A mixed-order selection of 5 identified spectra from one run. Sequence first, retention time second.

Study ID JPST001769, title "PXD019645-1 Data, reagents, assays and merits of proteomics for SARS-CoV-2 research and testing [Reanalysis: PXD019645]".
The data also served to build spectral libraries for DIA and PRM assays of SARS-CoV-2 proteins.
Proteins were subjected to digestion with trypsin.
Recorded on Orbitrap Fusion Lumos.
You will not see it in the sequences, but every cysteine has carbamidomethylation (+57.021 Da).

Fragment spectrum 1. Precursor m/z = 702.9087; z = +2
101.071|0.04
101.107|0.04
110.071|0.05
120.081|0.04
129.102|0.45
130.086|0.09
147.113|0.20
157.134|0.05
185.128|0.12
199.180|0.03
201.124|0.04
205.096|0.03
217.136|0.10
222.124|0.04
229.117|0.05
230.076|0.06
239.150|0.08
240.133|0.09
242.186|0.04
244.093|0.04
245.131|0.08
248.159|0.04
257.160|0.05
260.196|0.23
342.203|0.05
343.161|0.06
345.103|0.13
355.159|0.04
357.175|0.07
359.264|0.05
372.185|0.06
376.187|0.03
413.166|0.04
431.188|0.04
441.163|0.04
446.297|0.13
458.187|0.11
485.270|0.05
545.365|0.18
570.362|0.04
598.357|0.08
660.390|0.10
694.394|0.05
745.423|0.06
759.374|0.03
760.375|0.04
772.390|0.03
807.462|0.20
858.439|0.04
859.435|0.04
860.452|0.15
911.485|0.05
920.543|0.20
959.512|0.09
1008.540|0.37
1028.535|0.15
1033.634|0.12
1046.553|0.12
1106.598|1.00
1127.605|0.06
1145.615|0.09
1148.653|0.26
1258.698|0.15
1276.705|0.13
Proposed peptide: KQDLLFDVSVLK (prob. 0.99)
Annotation:
101.071|0.04 <Imm-Q>
101.107|0.04 <a(1)>
110.071|0.05 <none>
120.081|0.04 <Imm-F>
129.102|0.45 <y(1)-H2O>
130.086|0.09 <y(1)-NH3>
147.113|0.20 <y(1)>
157.134|0.05 <none>
185.128|0.12 <none>
199.180|0.03 <none>
201.124|0.04 <internal-DL-CO>
205.096|0.03 <none>
217.136|0.10 <none>
222.124|0.04 <none>
229.117|0.05 <internal-DL>
230.076|0.06 <none>
239.150|0.08 <b(2)-H2O>
240.133|0.09 <b(2)-NH3>
242.186|0.04 <y(2)-H2O>
244.093|0.04 <internal-QD>
245.131|0.08 <none>
248.159|0.04 <none>
257.160|0.05 <b(2)>
260.196|0.23 <y(2)>
342.203|0.05 <internal-DLL>
343.161|0.06 <none>
345.103|0.13 <none>
355.159|0.04 <b(3)-NH3>
357.175|0.07 <internal-QDL>
359.264|0.05 <y(3)>
372.185|0.06 <b(3)>
376.187|0.03 <internal-LFD>
413.166|0.04 <none>
431.188|0.04 <none>
441.163|0.04 <none>
446.297|0.13 <y(4)>
458.187|0.11 <none>
485.270|0.05 <b(4)>
545.365|0.18 <y(5)>
570.362|0.04 <a(5)>
598.357|0.08 <b(5)>
660.390|0.10 <y(6)>
694.394|0.05 <parent-NH3²⁺>
745.423|0.06 <b(6)>
759.374|0.03 <none>
760.375|0.04 <none>
772.390|0.03 <none>
807.462|0.20 <y(7)>
858.439|0.04 <none>
859.435|0.04 <none>
860.452|0.15 <b(7)>
911.485|0.05 <none>
920.543|0.20 <y(8)>
959.512|0.09 <b(8)>
1008.540|0.37 <none>
1028.535|0.15 <b(9)-H2O>
1033.634|0.12 <y(9)>
1046.553|0.12 <b(9)>
1106.598|1.00 <none>
1127.605|0.06 <b(10)-H2O>
1145.615|0.09 <b(10)>
1148.653|0.26 <y(10)>
1258.698|0.15 <b(11)>
1276.705|0.13 <y(11)>
RT (min): 12.5

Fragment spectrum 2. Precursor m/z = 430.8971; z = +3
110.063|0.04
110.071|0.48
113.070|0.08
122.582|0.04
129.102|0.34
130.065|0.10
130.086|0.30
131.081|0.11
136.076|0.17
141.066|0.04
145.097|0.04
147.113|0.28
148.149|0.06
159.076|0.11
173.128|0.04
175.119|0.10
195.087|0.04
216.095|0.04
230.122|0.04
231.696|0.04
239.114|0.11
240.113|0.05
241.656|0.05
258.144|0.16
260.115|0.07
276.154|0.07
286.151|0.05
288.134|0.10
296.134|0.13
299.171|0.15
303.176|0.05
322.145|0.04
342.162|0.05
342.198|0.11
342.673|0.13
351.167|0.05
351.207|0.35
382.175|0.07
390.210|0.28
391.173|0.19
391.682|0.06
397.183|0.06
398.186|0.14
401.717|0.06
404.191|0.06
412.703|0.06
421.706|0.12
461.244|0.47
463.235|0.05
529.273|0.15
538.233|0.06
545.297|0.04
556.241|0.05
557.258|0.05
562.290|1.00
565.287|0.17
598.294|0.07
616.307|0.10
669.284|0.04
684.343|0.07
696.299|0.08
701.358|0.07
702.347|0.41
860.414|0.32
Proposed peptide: RKEDSLTASQR (prob. 0.99)
Annotation:
110.063|0.04 <none>
110.071|0.48 <none>
113.070|0.08 <none>
122.582|0.04 <none>
129.102|0.34 <none>
130.065|0.10 <none>
130.086|0.30 <none>
131.081|0.11 <none>
136.076|0.17 <none>
141.066|0.04 <none>
145.097|0.04 <none>
147.113|0.28 <none>
148.149|0.06 <none>
159.076|0.11 <none>
173.128|0.04 <none>
175.119|0.10 <y(1)>
195.087|0.04 <none>
216.095|0.04 <none>
230.122|0.04 <none>
231.696|0.04 <none>
239.114|0.11 <none>
240.113|0.05 <none>
241.656|0.05 <none>
258.144|0.16 <none>
260.115|0.07 <none>
276.154|0.07 <none>
286.151|0.05 <y(2)-NH3>
288.134|0.10 <none>
296.134|0.13 <none>
299.171|0.15 <none>
303.176|0.05 <y(2)>
322.145|0.04 <none>
342.162|0.05 <none>
342.198|0.11 <none>
342.673|0.13 <none>
351.167|0.05 <none>
351.207|0.35 <none>
382.175|0.07 <none>
390.210|0.28 <y(3)>
391.173|0.19 <none>
391.682|0.06 <none>
397.183|0.06 <none>
398.186|0.14 <none>
401.717|0.06 <none>
404.191|0.06 <none>
412.703|0.06 <none>
421.706|0.12 <none>
461.244|0.47 <y(4)>
463.235|0.05 <none>
529.273|0.15 <b(4)>
538.233|0.06 <none>
545.297|0.04 <none>
556.241|0.05 <none>
557.258|0.05 <none>
562.290|1.00 <y(5)>
565.287|0.17 <none>
598.294|0.07 <b(5)-H2O>
616.307|0.10 <b(5)>
669.284|0.04 <none>
684.343|0.07 <none>
696.299|0.08 <none>
701.358|0.07 <none>
702.347|0.41 <none>
860.414|0.32 <y(8)-NH3>
RT (min): 2.3

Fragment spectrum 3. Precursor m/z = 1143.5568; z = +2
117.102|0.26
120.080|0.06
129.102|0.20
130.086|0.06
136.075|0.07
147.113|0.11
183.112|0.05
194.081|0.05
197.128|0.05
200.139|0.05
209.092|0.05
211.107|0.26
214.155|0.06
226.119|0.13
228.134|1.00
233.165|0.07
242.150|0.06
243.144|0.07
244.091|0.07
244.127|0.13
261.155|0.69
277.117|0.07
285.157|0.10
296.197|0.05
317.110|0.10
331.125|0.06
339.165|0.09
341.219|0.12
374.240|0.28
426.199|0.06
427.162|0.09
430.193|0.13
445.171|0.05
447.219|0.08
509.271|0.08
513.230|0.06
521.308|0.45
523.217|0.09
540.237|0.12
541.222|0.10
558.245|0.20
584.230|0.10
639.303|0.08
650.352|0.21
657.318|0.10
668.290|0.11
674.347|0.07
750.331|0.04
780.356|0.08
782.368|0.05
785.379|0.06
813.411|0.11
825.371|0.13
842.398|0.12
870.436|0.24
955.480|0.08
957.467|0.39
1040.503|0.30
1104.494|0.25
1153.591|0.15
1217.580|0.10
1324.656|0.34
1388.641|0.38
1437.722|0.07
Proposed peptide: VQLGGSDQLGNIM(ox)SGYEFINK (prob. 0.99)
Annotation:
117.102|0.26 <none>
120.080|0.06 <Imm-F>
129.102|0.20 <y(1)-H2O>
130.086|0.06 <y(1)-NH3>
136.075|0.07 <Imm-Y>
147.113|0.11 <y(1)>
183.112|0.05 <none>
194.081|0.05 <none>
197.128|0.05 <none>
200.139|0.05 <a(2)>
209.092|0.05 <none>
211.107|0.26 <b(2)-NH3>
214.155|0.06 <internal-QL-CO>
226.119|0.13 <none>
228.134|1.00 <b(2)>
233.165|0.07 <none>
242.150|0.06 <internal-QL>
243.144|0.07 <y(2)-H2O>
244.091|0.07 <internal-DQ>
244.127|0.13 <y(2)-NH3>
261.155|0.69 <y(2)>
277.117|0.07 <internal-EF>
285.157|0.10 <internal-LGN>
296.197|0.05 <none>
317.110|0.10 <internal-GGSD>
331.125|0.06 <internal-SDQ>
339.165|0.09 <none>
341.219|0.12 <b(3)>
374.240|0.28 <y(3)>
426.199|0.06 <none>
427.162|0.09 <none>
430.193|0.13 <none>
445.171|0.05 <none>
447.219|0.08 <none>
509.271|0.08 <none>
513.230|0.06 <none>
521.308|0.45 <y(4)>
523.217|0.09 <none>
540.237|0.12 <none>
541.222|0.10 <none>
558.245|0.20 <none>
584.230|0.10 <none>
639.303|0.08 <b(7)-H2O>
650.352|0.21 <y(5)>
657.318|0.10 <b(7)>
668.290|0.11 <none>
674.347|0.07 <none>
750.331|0.04 <none>
780.356|0.08 <none>
782.368|0.05 <none>
785.379|0.06 <b(8)>
813.411|0.11 <y(6)>
825.371|0.13 <none>
842.398|0.12 <none>
870.436|0.24 <y(7)>
955.480|0.08 <b(10)>
957.467|0.39 <y(8)>
1040.503|0.30 <y(9)-CH4SO>
1104.494|0.25 <y(9)>
1153.591|0.15 <y(10)-CH4SO>
1217.580|0.10 <y(10)>
1324.656|0.34 <y(12)-CH4SO>
1388.641|0.38 <y(12)>
1437.722|0.07 <none>
RT (min): 13.0

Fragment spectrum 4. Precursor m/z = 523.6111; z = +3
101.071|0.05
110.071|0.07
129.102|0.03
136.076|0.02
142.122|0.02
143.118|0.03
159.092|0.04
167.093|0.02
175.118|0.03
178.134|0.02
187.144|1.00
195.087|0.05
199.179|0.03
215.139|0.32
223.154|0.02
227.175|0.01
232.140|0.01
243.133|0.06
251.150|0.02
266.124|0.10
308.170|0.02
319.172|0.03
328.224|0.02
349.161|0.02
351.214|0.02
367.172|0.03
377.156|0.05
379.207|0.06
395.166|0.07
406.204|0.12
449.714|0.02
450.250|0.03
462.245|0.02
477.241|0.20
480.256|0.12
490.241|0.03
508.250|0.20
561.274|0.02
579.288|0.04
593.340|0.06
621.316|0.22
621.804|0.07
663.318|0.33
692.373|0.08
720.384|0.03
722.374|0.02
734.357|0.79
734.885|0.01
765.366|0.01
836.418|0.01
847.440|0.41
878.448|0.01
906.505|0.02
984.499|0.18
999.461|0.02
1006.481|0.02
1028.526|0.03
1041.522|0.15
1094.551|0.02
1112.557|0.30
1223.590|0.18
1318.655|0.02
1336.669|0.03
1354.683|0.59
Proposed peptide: TLLEAGHIAWASSGR (prob. 0.99)
Annotation:
101.071|0.05 <none>
110.071|0.07 <Imm-H>
129.102|0.03 <none>
136.076|0.02 <none>
142.122|0.02 <none>
143.118|0.03 <none>
159.092|0.04 <Imm-W>
167.093|0.02 <internal-GH-CO>
175.118|0.03 <y(1)>
178.134|0.02 <none>
187.144|1.00 <a(2)>
195.087|0.05 <internal-GH>
199.179|0.03 <internal-LL-CO>
215.139|0.32 <b(2)>
223.154|0.02 <internal-HI-CO>
227.175|0.01 <internal-LL>
232.140|0.01 <y(2)>
243.133|0.06 <internal-LE>
251.150|0.02 <internal-HI>
266.124|0.10 <internal-AGH>
308.170|0.02 <internal-GHI>
319.172|0.03 <y(3)>
328.224|0.02 <b(3)>
349.161|0.02 <none>
351.214|0.02 <none>
367.172|0.03 <none>
377.156|0.05 <none>
379.207|0.06 <internal-AGHI>
395.166|0.07 <internal-EAGH>
406.204|0.12 <y(4)>
449.714|0.02 <none>
450.250|0.03 <none>
462.245|0.02 <none>
477.241|0.20 <y(5)>
480.256|0.12 <none>
490.241|0.03 <none>
508.250|0.20 <none>
561.274|0.02 <none>
579.288|0.04 <none>
593.340|0.06 <none>
621.316|0.22 <none>
621.804|0.07 <none>
663.318|0.33 <y(6)>
692.373|0.08 <none>
720.384|0.03 <none>
722.374|0.02 <none>
734.357|0.79 <y(7)>
734.885|0.01 <none>
765.366|0.01 <none>
836.418|0.01 <none>
847.440|0.41 <y(8)>
878.448|0.01 <none>
906.505|0.02 <b(9)>
984.499|0.18 <y(9)>
999.461|0.02 <none>
1006.481|0.02 <none>
1028.526|0.03 <none>
1041.522|0.15 <y(10)>
1094.551|0.02 <y(11)-H2O>
1112.557|0.30 <y(11)>
1223.590|0.18 <y(12)-H2O>
1318.655|0.02 <none>
1336.669|0.03 <y(13)-H2O>
1354.683|0.59 <y(13)>
RT (min): 9.8

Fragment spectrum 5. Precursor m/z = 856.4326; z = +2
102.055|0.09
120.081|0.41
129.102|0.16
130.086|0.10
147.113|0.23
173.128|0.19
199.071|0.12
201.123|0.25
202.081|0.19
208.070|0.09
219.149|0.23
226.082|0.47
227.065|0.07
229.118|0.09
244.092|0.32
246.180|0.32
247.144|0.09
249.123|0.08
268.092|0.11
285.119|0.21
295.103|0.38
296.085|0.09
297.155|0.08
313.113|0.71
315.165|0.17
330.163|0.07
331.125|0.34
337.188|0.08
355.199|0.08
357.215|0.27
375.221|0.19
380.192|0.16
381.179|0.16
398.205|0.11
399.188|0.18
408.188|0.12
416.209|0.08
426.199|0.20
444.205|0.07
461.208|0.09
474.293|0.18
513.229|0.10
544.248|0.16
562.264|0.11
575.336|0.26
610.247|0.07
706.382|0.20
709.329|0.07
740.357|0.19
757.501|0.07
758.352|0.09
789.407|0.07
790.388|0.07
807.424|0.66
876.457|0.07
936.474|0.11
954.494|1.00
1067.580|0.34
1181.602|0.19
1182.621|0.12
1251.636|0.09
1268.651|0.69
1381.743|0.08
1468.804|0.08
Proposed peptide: ENSLSNLFTMTVEVK (prob. 0.99)
Annotation:
102.055|0.09 <a(1)>
120.081|0.41 <Imm-F>
129.102|0.16 <y(1)-H2O>
130.086|0.10 <y(1)-NH3>
147.113|0.23 <y(1)>
173.128|0.19 <internal-SL-CO>
199.071|0.12 <none>
201.123|0.25 <internal-SL>
202.081|0.19 <internal-NS>
208.070|0.09 <none>
219.149|0.23 <none>
226.082|0.47 <b(2)-H2O>
227.065|0.07 <b(2)-NH3>
229.118|0.09 <internal-VE>
244.092|0.32 <b(2)>
246.180|0.32 <y(2)>
247.144|0.09 <none>
249.123|0.08 <internal-FT>
268.092|0.11 <none>
285.119|0.21 <none>
295.103|0.38 <none>
296.085|0.09 <none>
297.155|0.08 <internal-NSL-H2O>
313.113|0.71 <b(3)-H2O>
315.165|0.17 <internal-NSL>
330.163|0.07 <internal-TVE>
331.125|0.34 <b(3)>
337.188|0.08 <none>
355.199|0.08 <none>
357.215|0.27 <y(3)-H2O>
375.221|0.19 <y(3)>
380.192|0.16 <none>
381.179|0.16 <none>
398.205|0.11 <none>
399.188|0.18 <none>
408.188|0.12 <none>
416.209|0.08 <a(4)>
426.199|0.20 <b(4)-H2O>
444.205|0.07 <b(4)>
461.208|0.09 <internal-MTVE>
474.293|0.18 <y(4)>
513.229|0.10 <b(5)-H2O>
544.248|0.16 <none>
562.264|0.11 <none>
575.336|0.26 <y(5)>
610.247|0.07 <none>
706.382|0.20 <y(6)>
709.329|0.07 <none>
740.357|0.19 <b(7)-H2O>
757.501|0.07 <none>
758.352|0.09 <none>
789.407|0.07 <y(7)-H2O>
790.388|0.07 <y(7)-NH3>
807.424|0.66 <y(7)>
876.457|0.07 <none>
936.474|0.11 <y(8)-H2O>
954.494|1.00 <y(8)>
1067.580|0.34 <y(9)>
1181.602|0.19 <y(10)>
1182.621|0.12 <none>
1251.636|0.09 <y(11)-NH3>
1268.651|0.69 <y(11)>
1381.743|0.08 <y(12)>
1468.804|0.08 <none>
RT (min): 15.3